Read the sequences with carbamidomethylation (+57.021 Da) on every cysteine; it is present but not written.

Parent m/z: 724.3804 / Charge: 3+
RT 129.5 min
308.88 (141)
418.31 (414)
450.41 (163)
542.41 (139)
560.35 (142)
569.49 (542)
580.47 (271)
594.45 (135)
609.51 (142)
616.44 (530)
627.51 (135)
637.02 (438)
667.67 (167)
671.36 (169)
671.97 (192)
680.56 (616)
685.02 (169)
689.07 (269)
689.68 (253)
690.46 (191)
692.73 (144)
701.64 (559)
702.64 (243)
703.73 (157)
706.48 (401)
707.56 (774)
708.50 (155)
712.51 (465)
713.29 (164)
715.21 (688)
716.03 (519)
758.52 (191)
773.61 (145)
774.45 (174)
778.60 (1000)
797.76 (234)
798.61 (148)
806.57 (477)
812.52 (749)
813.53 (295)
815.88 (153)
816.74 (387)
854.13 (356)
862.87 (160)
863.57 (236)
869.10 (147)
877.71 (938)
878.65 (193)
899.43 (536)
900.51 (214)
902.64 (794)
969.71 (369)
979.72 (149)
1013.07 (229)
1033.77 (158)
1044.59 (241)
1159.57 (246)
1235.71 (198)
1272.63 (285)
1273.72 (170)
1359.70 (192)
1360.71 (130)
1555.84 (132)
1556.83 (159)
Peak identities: 308.88 y6++, 418.31 y4, 450.41 y9++, 542.41 b5-H2O, 560.35 b5, 580.47 b10++, 616.44 y6, 637.02 b11++, 671.36 b12-H2O++, 680.56 b12++, 685.02 y13++, 715.21 y7, 778.60 b14++, 806.57 y15++, 812.52 y8, 813.53 y8 13C, 862.87 y16++, 877.71 b16++, 899.43 y9, 900.51 y9 13C, 902.64 b8, 969.71 b18++, 1033.77 b19++, 1159.57 b10, 1272.63 b11, 1273.72 b11 13C, 1359.70 b12, 1360.71 b12 13C, 1555.84 b14, 1556.83 b14 13C
Peptide: EFGLIDQVQEISPVPTPSKS
Certainty: 0.99
Molecular formula: C97H155N23O33
Calculated mass: 2170.1158 Da
Precursor error: +1.7 ppm
Bonds covered: 12 of 19
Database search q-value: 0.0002
Stretches of unproven order: E1-L4, D6-Q7, Q9-E10, P15-T16, P17-S18

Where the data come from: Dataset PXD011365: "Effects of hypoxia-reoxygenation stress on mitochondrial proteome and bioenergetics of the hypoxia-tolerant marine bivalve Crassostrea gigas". Species of origin: Magallana gigas. The sample: material: gill mitochondria; extract: phosphoprotein-enriched mitochondrial proteins. Protease used: trypsin. Fragment ions were generated by CID. Expect fragment mass errors of up to 0.5 m/z.